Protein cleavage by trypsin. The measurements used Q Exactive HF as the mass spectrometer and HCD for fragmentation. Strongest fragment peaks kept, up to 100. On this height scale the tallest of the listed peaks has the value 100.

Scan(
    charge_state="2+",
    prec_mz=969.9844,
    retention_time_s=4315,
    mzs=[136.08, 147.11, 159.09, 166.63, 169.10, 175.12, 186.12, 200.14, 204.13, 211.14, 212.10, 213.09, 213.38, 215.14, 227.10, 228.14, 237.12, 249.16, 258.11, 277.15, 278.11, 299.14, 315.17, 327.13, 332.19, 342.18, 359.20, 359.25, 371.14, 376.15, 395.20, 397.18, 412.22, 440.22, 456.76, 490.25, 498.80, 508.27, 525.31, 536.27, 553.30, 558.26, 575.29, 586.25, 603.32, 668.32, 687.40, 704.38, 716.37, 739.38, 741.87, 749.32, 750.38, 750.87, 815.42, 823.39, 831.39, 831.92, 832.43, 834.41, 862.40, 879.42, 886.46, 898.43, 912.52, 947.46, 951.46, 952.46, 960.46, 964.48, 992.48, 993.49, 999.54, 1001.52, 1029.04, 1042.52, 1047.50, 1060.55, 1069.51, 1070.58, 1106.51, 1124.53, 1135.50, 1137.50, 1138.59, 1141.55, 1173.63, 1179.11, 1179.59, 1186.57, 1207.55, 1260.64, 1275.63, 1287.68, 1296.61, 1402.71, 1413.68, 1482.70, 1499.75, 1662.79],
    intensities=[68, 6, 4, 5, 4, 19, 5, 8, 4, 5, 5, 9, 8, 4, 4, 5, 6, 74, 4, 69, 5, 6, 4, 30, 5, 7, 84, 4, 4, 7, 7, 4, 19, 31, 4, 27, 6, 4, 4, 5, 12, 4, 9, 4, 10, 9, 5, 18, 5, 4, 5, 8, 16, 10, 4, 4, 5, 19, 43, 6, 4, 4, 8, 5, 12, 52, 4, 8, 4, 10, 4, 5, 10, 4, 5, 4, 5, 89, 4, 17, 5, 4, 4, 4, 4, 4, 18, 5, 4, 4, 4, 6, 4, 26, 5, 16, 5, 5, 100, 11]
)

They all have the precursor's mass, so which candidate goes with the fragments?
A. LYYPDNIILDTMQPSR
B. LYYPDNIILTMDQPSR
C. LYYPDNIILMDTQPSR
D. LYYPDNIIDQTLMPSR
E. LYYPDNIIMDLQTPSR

Answer: D
Compare the matched b and y ions: 14 for A, 14 for B, 14 for C, 18 for D and 14 for E.

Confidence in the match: 99%
Fragment annotation:
175.12: y(1)
359.20: y(3)
490.25: y(4)
603.32: y(5)
704.38: y(6)
832.43: y(7)
947.46: y(8)
1060.55: y(9)
1173.63: y(10)
1287.68: y(11)
1402.71: y(12)
1499.75: y(13)
750.38: y(13)++
1662.79: y(14)
831.92: y(14)++
277.15: b(2)
440.22: b(3)
879.42: b(7)
342.18: y(3)-NH3
815.42: y(7)-NH3
1042.52: y(9)-H2O
1482.70: y(13)-NH3
741.87: y(13)-NH3++
823.39: y(14)-NH3++
749.32: b(6)-NH3
862.40: b(7)-NH3
249.16: a(2)
412.22: a(3)
200.14: NI-CO internal
213.09: PD internal
215.14: TL internal
228.14: NI internal
327.13: PDN internal
376.15: YPD internal
553.30: PDNII internal
668.32: PDNIID internal
136.08: immonium Y